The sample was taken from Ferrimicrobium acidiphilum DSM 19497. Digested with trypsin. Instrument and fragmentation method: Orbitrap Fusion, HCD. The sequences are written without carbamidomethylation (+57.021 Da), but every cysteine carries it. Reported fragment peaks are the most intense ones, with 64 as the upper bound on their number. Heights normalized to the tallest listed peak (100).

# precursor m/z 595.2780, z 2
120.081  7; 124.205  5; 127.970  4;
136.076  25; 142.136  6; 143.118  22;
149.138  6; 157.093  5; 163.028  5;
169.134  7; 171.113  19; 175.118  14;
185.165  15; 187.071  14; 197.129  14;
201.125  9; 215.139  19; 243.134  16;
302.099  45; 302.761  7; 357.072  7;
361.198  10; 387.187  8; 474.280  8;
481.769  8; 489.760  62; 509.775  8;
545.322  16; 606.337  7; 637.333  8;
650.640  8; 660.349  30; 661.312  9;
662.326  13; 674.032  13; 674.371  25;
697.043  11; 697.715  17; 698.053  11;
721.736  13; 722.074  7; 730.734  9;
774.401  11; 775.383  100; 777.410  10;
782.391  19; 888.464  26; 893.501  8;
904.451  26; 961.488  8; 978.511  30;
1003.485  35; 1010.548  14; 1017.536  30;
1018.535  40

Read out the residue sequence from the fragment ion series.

Precursor: m/z 595.2780; charge: 2+; neutral mass: 1188.541 Da.

y series from the C-terminal end, starting value H2O + H+ (19.018):
y1 175.118: +156.100 = R
y2 361.198: +186.080 = W
y3 474.280: +113.082 = L/I
y4 545.322: +71.042 = A
y5 660.349: +115.027 = D
y6 775.383: +115.034 = D
y7 888.464: +113.081 = L/I
y8 1003.485: +115.021 = D
Gap from the last y ion to MH+: 186.06 = possibly W, or A + D, or E + G (order not shown)

b series, read from the N-terminus, starting from a proton (1.007):
b ion 187.071: +186.064 = possibly W, or A + D, or E + G (order not shown)
b ion 302.099: +115.028 = D

These singly charged ions give only part of the sequence: [186.064]DLDDALWR. Mass does not tell L from I, so L stands for either.

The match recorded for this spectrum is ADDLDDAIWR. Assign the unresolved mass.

AD weighs 186.064, for the gap of 186.064.
Its calculated mass is 1188.541 Da, and the precursor gives 1188.541.

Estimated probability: 99%
Labelled peaks:
175.12	y1
187.07	b2
302.10	b3
361.20	y2
474.28	y3
545.32	y4
660.35	y5
775.38	y6
888.46	y7
1003.49	y8